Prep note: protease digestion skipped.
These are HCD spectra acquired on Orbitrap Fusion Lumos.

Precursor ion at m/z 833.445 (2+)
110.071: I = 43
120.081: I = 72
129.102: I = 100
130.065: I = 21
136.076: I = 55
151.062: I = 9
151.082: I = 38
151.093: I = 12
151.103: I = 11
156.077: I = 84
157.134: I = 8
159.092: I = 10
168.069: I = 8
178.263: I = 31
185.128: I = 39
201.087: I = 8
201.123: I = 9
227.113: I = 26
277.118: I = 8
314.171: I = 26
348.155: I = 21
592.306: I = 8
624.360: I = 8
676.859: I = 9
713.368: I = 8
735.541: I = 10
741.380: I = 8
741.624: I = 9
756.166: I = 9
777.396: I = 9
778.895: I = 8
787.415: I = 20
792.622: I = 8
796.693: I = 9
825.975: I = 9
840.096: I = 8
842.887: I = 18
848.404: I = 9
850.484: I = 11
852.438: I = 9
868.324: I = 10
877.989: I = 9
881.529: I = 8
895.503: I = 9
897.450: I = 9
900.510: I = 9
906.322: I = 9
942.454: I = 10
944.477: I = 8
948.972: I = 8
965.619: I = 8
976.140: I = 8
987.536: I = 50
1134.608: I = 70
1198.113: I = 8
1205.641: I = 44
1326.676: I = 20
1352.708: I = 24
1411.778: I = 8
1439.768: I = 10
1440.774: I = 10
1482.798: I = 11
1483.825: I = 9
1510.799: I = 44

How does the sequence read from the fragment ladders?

With m/z 833.445 and charge 2+, the precursor has a neutral mass of 1664.875 Da.

y ions: C-terminus first, starting mass water plus a proton (19.018):
y1 156.077: +137.059 = H
y2 227.113: +71.036 = A
y? 624.360: +397.247 = a gap that this step does not resolve
y? 787.415: +163.055 = Y
y? 900.510: +113.095 = L/I
y? 987.536: +87.026 = S
y? 1134.608: +147.072 = F
y? 1205.641: +71.033 = A
y? 1352.708: +147.067 = F
End of the y ladder to MH+: 313.17 = a gap that this step does not resolve

b ladder as read from the N-terminus, with a proton (1.007) as the base:
b2 185.128: +184.121 = a gap that could be A + L/I
b3 314.171: +129.043 = E
b? 1326.676: +1012.505 = a gap that this step does not resolve
b? 1439.768: +113.092 = L/I
b? 1510.799: +71.031 = A
(MH+ - H2O) less the final b ion: 137.07 = H

The complement of y 624.360 lies 284.15 from b 1326.676: a gap that could be F + H, or Q + R

Result: (184.121 Da)EFAFSLY(284.15 Da)LAH, incomplete where a mass is shown. I and L are not distinguished.

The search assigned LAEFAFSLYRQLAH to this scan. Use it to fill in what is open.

LA accounts for the 184.121 gap (calc. 184.121).
RQ accounts for the 284.15 gap (calc. 284.160).
The peptide's calculated mass is 1664.867 Da.

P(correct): 0.99
Assigned peaks:
ion	m/z
y1	156.077
y2	227.113
y5	624.360
y6	787.415
y7	900.510
y8	987.536
y9	1134.608
y10	1205.641
y11	1352.708
y11²⁺	676.859
y12²⁺	741.380
b2	185.128
b3	314.171
b11	1326.676
b12	1439.768
b13	1510.799
a2	157.134
a12	1411.778
AE internal	201.087
SL internal	201.123
EF internal	277.118
AEF internal	348.155
imm H	110.071
imm F	120.081
imm Y	136.076
b12 iso1	1440.774